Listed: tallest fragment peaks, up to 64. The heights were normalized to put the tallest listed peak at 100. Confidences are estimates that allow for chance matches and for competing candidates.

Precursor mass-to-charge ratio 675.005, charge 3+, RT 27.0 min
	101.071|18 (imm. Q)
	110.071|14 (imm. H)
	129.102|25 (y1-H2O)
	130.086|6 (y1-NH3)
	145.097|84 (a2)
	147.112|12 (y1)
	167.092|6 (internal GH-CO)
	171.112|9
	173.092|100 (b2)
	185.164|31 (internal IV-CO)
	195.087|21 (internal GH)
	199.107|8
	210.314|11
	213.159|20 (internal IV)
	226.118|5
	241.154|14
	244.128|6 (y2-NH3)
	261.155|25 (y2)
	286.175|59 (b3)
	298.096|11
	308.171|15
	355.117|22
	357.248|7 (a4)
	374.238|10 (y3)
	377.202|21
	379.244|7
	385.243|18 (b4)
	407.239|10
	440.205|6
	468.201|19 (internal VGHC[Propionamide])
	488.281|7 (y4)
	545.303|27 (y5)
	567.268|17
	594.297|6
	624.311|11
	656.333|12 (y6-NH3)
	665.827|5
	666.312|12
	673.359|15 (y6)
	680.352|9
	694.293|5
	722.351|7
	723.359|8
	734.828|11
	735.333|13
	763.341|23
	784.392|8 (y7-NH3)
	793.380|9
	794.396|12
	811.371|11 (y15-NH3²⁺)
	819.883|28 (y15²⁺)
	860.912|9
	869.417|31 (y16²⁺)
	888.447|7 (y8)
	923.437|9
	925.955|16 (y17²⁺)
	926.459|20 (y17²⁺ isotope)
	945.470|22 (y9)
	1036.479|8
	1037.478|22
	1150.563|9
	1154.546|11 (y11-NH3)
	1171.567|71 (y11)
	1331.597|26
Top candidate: TAIVVGHC[Propionamide]PEGSQQGNLNK - 60%

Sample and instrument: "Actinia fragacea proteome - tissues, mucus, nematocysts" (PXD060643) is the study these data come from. The sample is from Actinia fragacea. Sample details: material: nematocysts; extract: SDT buffer protein extract, trypsin digest. The digesting enzyme was trypsin. The instrument used was Q Exactive HF.